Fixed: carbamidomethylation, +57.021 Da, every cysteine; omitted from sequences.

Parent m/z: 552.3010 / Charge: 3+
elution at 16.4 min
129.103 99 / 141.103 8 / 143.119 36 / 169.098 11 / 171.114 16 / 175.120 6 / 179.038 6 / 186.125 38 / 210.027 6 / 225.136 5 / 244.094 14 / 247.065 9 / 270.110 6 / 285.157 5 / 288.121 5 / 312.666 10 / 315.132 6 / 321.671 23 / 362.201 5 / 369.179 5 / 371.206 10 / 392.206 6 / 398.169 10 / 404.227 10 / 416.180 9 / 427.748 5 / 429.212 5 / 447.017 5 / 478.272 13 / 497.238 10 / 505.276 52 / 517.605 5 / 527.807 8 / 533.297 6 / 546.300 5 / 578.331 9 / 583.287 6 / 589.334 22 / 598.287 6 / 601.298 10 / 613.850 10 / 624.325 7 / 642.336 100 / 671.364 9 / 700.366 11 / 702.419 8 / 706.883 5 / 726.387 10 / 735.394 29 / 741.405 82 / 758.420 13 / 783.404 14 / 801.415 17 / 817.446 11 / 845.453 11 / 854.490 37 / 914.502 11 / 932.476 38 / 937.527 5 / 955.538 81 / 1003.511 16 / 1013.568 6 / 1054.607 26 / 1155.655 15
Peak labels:
175.120: y1
404.227: y3
505.276: y4
642.336: y5
321.671: y5(2+)
741.405: y6
371.206: y6(2+)
854.490: y7
427.748: y7(2+)
955.538: y8
478.272: y8(2+)
1054.607: y9
527.807: y9(2+)
1155.655: y10
578.331: y10(2+)
613.850: y11(2+)
671.364: y12(2+)
706.883: y13(2+)
735.394: y14(2+)
533.297: y15(3+)
186.125: b2
429.212: b5
601.298: b7
700.366: b8
801.415: b9
914.502: b10
1013.568: b11
624.325: y5-H2O
312.666: y5-H2O(2+)
362.201: y6-H2O(2+)
937.527: y8-H2O
726.387: y14-H2O(2+)
169.098: b2-NH3
225.136: b3-H2O
583.287: b7-H2O
783.404: b9-H2O
392.206: b9-H2O(2+)
546.300: precursor-H2O(3+)
244.094: int(GAD)
270.110: int(DAT-H2O)
288.121: int(DAT)
315.132: int(GADA)
Candidates:
- GKGADATVTIVHTQTR 99%
Chemical formula: C69H119N23O24 | Precursor error: +0.8 ppm | Protein: Bifunctional protein FolD (folD, Q1Q648) | Position in protein: 185-200 | Residues whose order the peaks leave open: Q14-T15

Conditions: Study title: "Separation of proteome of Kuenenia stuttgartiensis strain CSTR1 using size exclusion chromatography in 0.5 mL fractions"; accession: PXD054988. The specimen is from Candidatus Kuenenia stuttgartensis. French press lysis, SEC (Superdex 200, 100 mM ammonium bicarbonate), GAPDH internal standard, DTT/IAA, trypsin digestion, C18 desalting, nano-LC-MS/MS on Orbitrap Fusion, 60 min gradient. Experimental condition: run type: fraction series; strain: CSTR1; material: cell extract; extract: size exclusion fraction F17 (0.5 mL); fraction: F17. Protease used: trypsin. Acquired on Orbitrap Fusion with HCD.